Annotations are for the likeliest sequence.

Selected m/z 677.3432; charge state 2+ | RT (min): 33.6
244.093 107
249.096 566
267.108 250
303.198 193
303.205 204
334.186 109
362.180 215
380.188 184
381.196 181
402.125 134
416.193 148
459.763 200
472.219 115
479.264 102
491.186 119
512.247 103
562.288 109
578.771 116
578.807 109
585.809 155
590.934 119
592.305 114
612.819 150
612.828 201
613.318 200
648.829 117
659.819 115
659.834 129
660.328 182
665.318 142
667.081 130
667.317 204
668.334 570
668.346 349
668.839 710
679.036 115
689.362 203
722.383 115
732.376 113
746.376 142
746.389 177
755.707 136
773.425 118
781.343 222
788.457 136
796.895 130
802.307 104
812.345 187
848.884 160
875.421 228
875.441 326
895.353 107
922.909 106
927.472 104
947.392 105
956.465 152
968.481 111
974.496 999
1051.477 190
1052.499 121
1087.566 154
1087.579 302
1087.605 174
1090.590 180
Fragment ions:
b2-H2O+ 249.10
b2+ 267.11
y3+ 303.21
b3-H2O+ 362.18
b3+ 380.19
internal WEVG 472.22
b4+ 479.26
y11++ 612.82
y11++ M+1 613.32
b6+ 665.32
precursor-H2O++ 668.33
precursor-NH3++ 668.84
y6+ 689.36
y7+ 746.39
y8+ 875.42
y9-H2O+ 956.47
y9+ 974.50
b9+ 1051.48
y10+ 1087.58
ID: EHIVEGAWEVGK [99%]
Modifications: none
Chemical formula: C61H92N16O19
Mass error: -0.5 ppm
Explained intensity: 46%
Backbone bonds with an ion: 7 of 11
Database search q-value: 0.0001
From protein: 3-isopropylmalate dehydratase large subunit (NEF87_000074, A0ABY6HMI2)
Species: Candidatus Lokiarchaeum
Neutral mass: 1352.672 Da

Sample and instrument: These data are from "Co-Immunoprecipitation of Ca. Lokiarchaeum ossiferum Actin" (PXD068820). Source organism: Candidatus Lokiarchaeum ossiferum. Proteolysis was carried out with trypsin. Instrument | timsTOF HT.